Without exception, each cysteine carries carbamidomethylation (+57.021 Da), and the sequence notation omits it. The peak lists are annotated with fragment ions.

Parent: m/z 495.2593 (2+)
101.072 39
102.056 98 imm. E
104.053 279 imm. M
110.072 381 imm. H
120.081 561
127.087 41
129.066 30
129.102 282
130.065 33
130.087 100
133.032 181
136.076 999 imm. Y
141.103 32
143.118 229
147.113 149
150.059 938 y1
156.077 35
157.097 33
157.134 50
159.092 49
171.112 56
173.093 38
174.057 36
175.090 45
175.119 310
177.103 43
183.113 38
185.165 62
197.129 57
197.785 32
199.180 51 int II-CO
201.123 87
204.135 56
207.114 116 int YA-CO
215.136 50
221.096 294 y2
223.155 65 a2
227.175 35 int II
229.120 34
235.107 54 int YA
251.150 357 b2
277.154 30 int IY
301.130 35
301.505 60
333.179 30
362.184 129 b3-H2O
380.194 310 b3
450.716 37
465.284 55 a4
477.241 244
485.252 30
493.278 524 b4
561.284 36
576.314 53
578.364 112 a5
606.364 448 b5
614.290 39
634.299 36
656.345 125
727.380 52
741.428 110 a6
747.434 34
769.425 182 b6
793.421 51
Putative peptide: HLEIIYAM
Conf.: secure
Alternative assignments: none close
Mods: none | Formula: C46H72N10O12S | Theoretical neutral mass: 988.5052 Da | Matched intensity: 60% | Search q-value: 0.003 | Protein match: Importin 8 (IPO8, A0A8V0YKZ3) | Taxon: Gallus gallus | Residues the ladder does not order: H1-L2

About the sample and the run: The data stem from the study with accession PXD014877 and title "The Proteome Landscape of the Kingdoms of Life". Recorded for this sample: organism: Gallus gallus; fraction: high-pH fraction 7. The digesting enzyme was trypsin. Acquisition details: instrument Q Exactive, fragmentation HCD.